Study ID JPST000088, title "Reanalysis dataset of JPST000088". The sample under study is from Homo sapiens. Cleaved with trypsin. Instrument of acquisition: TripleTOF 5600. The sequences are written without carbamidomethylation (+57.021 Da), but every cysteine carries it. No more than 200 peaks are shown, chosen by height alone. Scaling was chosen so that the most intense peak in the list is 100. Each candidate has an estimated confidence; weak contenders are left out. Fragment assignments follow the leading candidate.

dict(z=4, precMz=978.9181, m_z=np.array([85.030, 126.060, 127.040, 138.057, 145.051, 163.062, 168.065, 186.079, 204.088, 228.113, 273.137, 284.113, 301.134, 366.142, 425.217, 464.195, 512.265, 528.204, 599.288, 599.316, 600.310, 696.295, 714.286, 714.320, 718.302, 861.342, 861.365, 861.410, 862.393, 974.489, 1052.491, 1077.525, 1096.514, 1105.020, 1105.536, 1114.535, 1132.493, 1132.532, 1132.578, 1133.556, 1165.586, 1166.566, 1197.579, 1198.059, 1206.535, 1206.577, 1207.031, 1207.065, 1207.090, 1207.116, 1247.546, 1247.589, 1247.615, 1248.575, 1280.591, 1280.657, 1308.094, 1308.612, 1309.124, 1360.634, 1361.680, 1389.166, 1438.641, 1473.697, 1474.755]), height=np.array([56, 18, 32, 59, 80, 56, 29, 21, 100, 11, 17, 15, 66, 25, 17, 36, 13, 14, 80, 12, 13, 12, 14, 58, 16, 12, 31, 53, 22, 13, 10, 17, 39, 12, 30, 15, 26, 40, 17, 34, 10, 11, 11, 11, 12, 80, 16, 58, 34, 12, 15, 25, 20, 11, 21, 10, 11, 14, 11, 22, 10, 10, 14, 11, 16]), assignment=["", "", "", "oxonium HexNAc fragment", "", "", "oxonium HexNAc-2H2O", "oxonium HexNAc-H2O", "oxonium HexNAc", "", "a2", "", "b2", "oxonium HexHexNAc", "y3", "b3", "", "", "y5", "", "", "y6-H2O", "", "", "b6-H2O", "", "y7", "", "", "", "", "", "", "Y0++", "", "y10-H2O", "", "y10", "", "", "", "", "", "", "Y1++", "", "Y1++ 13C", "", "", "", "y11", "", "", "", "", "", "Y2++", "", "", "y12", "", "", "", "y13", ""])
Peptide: YHYNGTLLDGTLFDSSYSR carrying about 1703 Da of N-glycan of unsettled composition, taking the precursor as the M+1 isotope peak
Conf.: 90%
Measured neutral mass: 3911.643 Da